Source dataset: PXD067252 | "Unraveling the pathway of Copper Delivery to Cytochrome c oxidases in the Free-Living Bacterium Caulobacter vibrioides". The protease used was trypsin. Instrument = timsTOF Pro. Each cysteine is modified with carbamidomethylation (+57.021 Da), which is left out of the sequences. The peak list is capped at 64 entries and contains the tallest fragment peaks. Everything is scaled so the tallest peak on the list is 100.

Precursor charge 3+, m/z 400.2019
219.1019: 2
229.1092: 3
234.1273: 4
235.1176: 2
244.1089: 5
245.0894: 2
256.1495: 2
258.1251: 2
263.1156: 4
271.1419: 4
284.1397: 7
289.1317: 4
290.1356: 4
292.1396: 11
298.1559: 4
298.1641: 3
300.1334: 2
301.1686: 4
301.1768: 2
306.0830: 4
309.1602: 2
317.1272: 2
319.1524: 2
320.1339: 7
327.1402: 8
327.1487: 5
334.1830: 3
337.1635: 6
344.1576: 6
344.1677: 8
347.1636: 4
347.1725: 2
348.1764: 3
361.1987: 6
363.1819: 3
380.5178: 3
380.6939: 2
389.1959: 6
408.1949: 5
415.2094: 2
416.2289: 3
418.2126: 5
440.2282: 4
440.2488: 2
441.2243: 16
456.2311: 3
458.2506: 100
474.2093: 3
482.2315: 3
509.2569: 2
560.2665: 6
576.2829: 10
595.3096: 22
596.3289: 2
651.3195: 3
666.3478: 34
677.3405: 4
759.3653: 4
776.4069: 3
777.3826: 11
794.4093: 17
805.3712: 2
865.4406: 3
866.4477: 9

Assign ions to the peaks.
458.2506 y3
666.3478 y5
595.3096 y4
794.4093 y6
441.2243 y3-NH3
777.3826 y6-NH3
344.1677 y2-NH3
284.1397 internal PW
337.1635 internal QAH
361.1987 y2
389.1959 y6-NH3++
298.1559 y4++
271.1419 internal AQA
865.4406 y7
235.1176 internal HP
347.1725 internal FAQ

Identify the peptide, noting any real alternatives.
WFAQAHPWR
Conf.: 0.99

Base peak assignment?
Ion: y3. m/z: 458.2506. Corresponds to the last 3 residues (PWR), charge 1+.

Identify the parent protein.
N-carbamoylputrescine amidase (CCNA_00212, A0A0H3C689), residues 59 to 67.

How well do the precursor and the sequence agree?
We calculate m/z 400.2017, so the error is +0.6 ppm.

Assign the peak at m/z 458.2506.
It is y3 at m/z 458.2506: the last 3 residues (PWR), charge 1+.